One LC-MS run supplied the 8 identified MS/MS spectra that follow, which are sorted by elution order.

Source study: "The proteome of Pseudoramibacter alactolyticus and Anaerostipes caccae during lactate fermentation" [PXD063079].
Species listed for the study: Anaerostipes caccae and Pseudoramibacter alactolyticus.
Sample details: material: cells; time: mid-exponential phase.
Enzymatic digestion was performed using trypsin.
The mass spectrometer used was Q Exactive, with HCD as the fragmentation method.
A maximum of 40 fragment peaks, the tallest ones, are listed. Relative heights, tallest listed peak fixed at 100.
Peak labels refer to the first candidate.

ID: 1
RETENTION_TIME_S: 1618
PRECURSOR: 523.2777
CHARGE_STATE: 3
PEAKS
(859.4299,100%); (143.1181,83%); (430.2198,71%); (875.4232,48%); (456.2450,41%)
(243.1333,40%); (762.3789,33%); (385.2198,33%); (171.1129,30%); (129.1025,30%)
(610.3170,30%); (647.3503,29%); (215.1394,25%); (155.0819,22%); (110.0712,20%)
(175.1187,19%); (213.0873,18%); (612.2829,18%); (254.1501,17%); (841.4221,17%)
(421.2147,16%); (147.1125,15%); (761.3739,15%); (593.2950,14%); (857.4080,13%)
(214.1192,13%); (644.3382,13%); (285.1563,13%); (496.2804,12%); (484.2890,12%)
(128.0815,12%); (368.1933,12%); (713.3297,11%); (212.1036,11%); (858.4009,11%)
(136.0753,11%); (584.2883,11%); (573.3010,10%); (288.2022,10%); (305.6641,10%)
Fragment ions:
147.1125 → y_1
385.2198 → y_3
484.2890 → y_4
647.3503 → y_5
762.3789 → y_6
859.4299 → y_7
430.2198 → y_7++
243.1333 → b_2
456.2450 → b_4
610.3170 → b_6
129.1025 → y_1-H2O
368.1933 → y_3-NH3
841.4221 → y_7-H2O
421.2147 → y_7-H2O++
593.2950 → b_6-NH3
215.1394 → a_2
155.0819 → PG internal
212.1036 → NP internal
213.0873 → PD internal
214.1192 → VN internal
254.1501 → PGV internal
713.3297 → PDYVHT internal
110.0712 → immonium H
136.0753 → immonium Y
Shortlist:
- IEVNPGVPDYVHTK [very high]

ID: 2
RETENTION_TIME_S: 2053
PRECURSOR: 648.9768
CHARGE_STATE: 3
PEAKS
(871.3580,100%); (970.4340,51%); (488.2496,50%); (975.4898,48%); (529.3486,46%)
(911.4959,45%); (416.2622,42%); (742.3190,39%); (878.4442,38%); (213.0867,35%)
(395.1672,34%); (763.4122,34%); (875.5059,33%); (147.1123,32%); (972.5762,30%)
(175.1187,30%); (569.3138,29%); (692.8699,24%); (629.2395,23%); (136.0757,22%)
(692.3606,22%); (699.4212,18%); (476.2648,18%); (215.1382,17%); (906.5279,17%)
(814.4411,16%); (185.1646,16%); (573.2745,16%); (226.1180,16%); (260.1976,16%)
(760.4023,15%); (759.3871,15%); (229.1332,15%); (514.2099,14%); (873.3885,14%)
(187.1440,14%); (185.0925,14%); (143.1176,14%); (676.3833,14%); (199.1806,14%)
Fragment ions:
175.1187 → y_1
416.2622 → y_4
529.3486 → y_5
676.3833 → y_6
763.4122 → y_7
878.4442 → y_8
975.4898 → y_9
488.2496 → y_9++
514.2099 → b_5
629.2395 → b_6
742.3190 → b_7
871.3580 → b_8
970.4340 → b_9
229.1332 → y_2-NH3
814.4411 → y_8-CH4SO
911.4959 → y_9-CH4SO
185.0925 → PD-CO internal
213.0867 → PD internal
Shortlist:
- SASMHDLEVPDSM[Oxidation]LAVAR [very high]

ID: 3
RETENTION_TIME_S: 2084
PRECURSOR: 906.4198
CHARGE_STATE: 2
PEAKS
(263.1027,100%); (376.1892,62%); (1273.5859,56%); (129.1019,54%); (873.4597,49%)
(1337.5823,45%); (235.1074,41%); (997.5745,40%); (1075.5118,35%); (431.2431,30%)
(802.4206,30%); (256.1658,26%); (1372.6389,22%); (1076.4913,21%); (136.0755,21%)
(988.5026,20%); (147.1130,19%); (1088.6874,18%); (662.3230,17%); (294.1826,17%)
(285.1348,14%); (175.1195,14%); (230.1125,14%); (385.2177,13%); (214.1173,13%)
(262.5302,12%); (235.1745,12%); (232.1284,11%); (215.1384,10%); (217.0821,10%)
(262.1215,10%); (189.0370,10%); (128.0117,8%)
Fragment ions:
147.1130 → y_1
294.1826 → y_2
431.2431 → y_3
802.4206 → y_7
873.4597 → y_8
1075.5118 → y_10
1337.5823 → y_12
263.1027 → b_2
376.1892 → b_3
129.1019 → y_1-H2O
1273.5859 → y_12-CH4SO
235.1074 → a_2
285.1348 → HF internal
Shortlist:
- DFLVDM[Oxidation]SDAGSQVHFK [very high]

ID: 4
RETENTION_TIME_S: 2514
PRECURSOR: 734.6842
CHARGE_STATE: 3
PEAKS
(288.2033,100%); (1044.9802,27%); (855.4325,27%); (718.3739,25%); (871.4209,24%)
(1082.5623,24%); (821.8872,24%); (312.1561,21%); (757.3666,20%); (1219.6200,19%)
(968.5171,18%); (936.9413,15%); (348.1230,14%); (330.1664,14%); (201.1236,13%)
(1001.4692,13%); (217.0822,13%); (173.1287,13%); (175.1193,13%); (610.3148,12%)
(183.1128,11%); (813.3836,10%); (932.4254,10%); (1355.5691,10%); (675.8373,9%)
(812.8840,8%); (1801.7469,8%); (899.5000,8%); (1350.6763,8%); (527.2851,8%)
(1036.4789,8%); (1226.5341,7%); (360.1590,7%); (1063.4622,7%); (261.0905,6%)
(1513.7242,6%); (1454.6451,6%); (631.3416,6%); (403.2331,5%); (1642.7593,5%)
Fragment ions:
175.1193 → y_1
288.2033 → y_2
403.2331 → y_3
631.3416 → y_5
718.3739 → y_6
855.4325 → y_7
968.5171 → y_8
1082.5623 → y_9
1219.6200 → y_10
610.3148 → y_10++
675.8373 → y_11++
1513.7242 → y_12
757.3666 → y_12++
1642.7593 → y_13
821.8872 → y_13++
871.4209 → y_14++
936.9413 → y_15++
1001.4692 → y_16++
1044.9802 → y_17++
201.1236 → b_2
330.1664 → b_3
812.8840 → y_13-H2O++
183.1128 → b_2-H2O
312.1561 → b_3-H2O
173.1287 → a_2
217.0822 → SE internal
261.0905 → EM internal
348.1230 → SEM internal
360.1590 → EMV internal
813.3836 → y_13-H2O++ iso1
Shortlist:
- ISEMVEYMHNLHSEVDIR [very high]

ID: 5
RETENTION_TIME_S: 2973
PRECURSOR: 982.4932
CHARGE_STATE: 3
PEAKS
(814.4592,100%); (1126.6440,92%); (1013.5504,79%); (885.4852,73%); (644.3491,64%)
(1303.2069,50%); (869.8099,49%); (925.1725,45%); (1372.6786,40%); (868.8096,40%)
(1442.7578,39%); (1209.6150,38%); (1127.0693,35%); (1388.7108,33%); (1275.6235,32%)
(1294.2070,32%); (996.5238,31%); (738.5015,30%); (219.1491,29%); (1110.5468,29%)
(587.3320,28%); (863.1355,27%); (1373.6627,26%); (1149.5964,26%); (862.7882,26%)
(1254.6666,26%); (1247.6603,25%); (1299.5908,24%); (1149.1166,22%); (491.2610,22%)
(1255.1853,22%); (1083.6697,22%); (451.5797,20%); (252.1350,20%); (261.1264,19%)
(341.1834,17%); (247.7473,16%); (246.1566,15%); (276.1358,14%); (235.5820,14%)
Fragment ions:
246.1566 → y_2
587.3320 → y_5
644.3491 → y_6
814.4592 → y_8
885.4852 → y_9
1013.5504 → y_10
1126.6440 → y_11
1442.7578 → y_14
1110.5468 → b_10
1209.6150 → b_11
1372.6786 → b_12
996.5238 → y_10-NH3
Shortlist:
- ANVKPEQVDEVYMGC[Carbamidomethyl]VIQAGLGQNVAR [high]

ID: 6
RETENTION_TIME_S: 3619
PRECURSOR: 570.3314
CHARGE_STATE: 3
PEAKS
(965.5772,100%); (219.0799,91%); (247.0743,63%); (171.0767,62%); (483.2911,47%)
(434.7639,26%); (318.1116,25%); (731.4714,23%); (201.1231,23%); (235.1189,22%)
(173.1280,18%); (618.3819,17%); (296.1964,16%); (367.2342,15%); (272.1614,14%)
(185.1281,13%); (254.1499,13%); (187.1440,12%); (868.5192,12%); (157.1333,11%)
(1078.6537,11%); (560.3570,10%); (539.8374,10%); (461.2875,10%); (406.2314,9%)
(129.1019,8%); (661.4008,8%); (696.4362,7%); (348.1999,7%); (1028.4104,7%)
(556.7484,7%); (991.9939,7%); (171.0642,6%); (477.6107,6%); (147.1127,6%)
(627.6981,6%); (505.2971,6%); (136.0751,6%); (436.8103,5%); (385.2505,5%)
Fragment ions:
147.1127 → y_1
406.2314 → y_4
505.2971 → y_5
618.3819 → y_6
731.4714 → y_7
868.5192 → y_8
434.7639 → y_8++
965.5772 → y_9
483.2911 → y_9++
1078.6537 → y_10
539.8374 → y_10++
696.4362 → y_13++
247.0743 → b_2
318.1116 → b_3
129.1019 → y_1-H2O
201.1231 → y_2-NH3
219.0799 → a_2
157.1333 → AL-CO internal
185.1281 → AL internal
235.1189 → PH internal
254.1499 → ALS-H2O internal
272.1614 → ALS internal
348.1999 → LPH internal
461.2875 → ILPH internal
560.3570 → PHLLV internal
661.4008 → PHLLVT internal
Shortlist:
- DMALSILPHLLVTSAK [very high]

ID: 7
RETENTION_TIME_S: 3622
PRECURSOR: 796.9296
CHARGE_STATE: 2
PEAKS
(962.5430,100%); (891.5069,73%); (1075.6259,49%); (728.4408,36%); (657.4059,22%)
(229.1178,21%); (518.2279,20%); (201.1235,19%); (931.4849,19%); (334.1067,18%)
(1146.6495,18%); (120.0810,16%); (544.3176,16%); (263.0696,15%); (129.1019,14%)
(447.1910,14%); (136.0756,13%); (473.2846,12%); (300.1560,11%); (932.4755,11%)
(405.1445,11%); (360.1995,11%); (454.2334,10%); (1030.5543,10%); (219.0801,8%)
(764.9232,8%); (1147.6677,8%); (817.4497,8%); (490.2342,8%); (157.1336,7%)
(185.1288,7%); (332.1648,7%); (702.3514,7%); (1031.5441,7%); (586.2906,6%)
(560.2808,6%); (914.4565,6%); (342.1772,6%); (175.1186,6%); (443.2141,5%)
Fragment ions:
175.1186 → y_1
360.1995 → y_4
473.2846 → y_5
544.3176 → y_6
657.4059 → y_7
728.4408 → y_8
891.5069 → y_9
962.5430 → y_10
1075.6259 → y_11
185.1288 → b_2
300.1560 → b_3
447.1910 → b_4
518.2279 → b_5
702.3514 → b_7
454.2334 → b_5-CH4SO
157.1336 → a_2
490.2342 → a_5
764.9232 → precursor-CH4SO++
201.1235 → LD-CO internal
219.0801 → M[Oxidation]A internal
229.1178 → LD internal
263.0696 → DM[Oxidation] internal
332.1648 → M[Oxidation]AL internal
334.1067 → DM[Oxidation]A internal
136.0756 → immonium Y
Shortlist:
- ALDM[Oxidation]ALAYALAIGGAR [very high]

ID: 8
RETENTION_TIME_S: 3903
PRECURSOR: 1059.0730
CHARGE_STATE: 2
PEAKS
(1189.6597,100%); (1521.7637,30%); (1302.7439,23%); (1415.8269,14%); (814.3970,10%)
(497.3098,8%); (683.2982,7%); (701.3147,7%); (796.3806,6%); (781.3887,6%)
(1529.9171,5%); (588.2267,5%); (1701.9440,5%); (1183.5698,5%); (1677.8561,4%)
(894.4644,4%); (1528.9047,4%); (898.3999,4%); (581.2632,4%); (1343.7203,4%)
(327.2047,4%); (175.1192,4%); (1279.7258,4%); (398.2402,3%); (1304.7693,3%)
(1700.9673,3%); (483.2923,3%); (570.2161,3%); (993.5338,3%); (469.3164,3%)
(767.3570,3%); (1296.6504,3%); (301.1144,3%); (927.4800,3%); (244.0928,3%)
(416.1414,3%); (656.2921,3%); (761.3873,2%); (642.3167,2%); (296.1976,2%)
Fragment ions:
767.3570 → y_7
898.3999 → y_8
1183.5698 → y_11
1296.6504 → y_12
1521.7637 → y_14
761.3873 → y_14++
1677.8561 → y_16
327.2047 → b_4
497.3098 → b_6
469.3164 → a_6
Shortlist:
- VVAGIGVPQITAIMGAYEEAK [high]
Looks chimeric with: TADQGDLLIPVVITVYQDR, charge 2, m/z 1058.56; its peaks: y_1 175.1192, b_6 588.2267, b_7 701.3147, y_6 781.3887, b_8 814.3970, y_7 894.4644, b_9 927.4800, y_8 993.5338, y_10 1189.6597, y_11 1302.7439, y_12 1415.8269, y_13 1528.9047, y_15 1700.9673